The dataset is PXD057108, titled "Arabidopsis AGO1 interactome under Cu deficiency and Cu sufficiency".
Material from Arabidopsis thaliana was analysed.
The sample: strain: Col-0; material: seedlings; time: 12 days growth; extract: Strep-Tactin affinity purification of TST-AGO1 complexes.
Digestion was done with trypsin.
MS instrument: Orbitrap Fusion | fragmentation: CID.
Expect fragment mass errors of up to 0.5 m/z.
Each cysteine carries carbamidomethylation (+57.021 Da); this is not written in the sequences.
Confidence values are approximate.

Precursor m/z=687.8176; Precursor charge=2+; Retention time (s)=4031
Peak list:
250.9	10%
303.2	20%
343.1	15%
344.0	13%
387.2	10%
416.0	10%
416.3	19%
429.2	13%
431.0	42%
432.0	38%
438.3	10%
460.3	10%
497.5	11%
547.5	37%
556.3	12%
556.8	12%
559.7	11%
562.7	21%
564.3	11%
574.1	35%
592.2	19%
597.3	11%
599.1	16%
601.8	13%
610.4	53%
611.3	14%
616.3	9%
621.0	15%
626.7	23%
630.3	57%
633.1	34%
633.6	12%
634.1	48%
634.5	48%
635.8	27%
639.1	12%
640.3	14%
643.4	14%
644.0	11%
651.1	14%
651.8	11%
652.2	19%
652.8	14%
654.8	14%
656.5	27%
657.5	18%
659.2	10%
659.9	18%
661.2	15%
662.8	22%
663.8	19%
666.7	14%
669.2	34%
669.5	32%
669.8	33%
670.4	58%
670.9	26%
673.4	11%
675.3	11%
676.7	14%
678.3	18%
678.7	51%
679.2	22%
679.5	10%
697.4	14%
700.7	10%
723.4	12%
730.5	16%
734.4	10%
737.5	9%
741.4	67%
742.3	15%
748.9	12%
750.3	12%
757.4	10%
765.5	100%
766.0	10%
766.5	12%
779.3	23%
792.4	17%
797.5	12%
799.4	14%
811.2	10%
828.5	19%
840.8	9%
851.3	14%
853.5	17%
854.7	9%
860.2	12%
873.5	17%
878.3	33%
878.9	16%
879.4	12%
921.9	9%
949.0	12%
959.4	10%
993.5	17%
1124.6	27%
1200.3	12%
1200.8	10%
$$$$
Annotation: y2 at 303.2, y3 at 416.3, y4 at 547.5, y5 at 634.5, y6 at 765.5, y7 at 878.3, y8 at 993.5, y9 at 1124.6, b5 at 610.4, b6 at 741.4, b7 at 828.5, b8 at 959.4, b6-H2O at 723.4, p-H2O 2+ at 678.7, b5 isotope at 611.3, b6 isotope at 742.3
Peptide: SYMDIMSMIQR
Confidence: 0.99
Lower-ranked matches: none
Modifications: none | Elemental formula: C57H95N15O18S3 | Precursor error: +4.7 ppm | Explained intensity: 27% | Cleavages seen: 8 of 10 | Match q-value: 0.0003 | Order not fixed by the main ion series: S1-Y2, Q10-R11